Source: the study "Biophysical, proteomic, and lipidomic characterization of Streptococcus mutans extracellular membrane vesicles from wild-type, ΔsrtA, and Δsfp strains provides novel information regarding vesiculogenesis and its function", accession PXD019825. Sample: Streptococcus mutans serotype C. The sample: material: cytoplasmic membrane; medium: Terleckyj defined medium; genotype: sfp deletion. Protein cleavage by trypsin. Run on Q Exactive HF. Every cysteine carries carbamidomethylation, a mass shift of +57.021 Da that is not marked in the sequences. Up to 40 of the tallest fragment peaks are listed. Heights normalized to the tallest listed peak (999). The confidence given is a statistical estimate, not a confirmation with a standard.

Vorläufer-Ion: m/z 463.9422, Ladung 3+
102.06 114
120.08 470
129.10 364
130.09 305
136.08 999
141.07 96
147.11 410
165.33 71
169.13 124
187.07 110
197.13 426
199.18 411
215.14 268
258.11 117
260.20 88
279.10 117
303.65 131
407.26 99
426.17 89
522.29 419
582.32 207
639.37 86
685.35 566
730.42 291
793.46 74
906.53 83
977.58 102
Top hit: IIGEALIRETFK
Chance of being right: 90%
Theoretical neutral mass: 1388.8028 Da
Bonds covered: 5 of 11
Protein's organism: Streptococcus mutans
Explained peaks:
102.06 114 (immonium E)
120.08 470 (immonium F)
129.10 364 (y1-H2O+)
130.09 305 (y1-NH3+)
136.08 999 (unknown)
141.07 96 (unknown)
147.11 410 (y1+)
165.33 71 (unknown)
169.13 124 (unknown)
187.07 110 (unknown)
197.13 426 (unknown)
199.18 411 (a2+)
215.14 268 (unknown)
258.11 117 (internal GEA)
260.20 88 (unknown)
279.10 117 (unknown)
303.65 131 (unknown)
407.26 99 (unknown)
426.17 89 (unknown)
522.29 419 (unknown)
582.32 207 (y10++)
639.37 86 (unknown)
685.35 566 (unknown)
730.42 291 (unknown)
793.46 74 (y6+)
906.53 83 (y7+)
977.58 102 (y8+)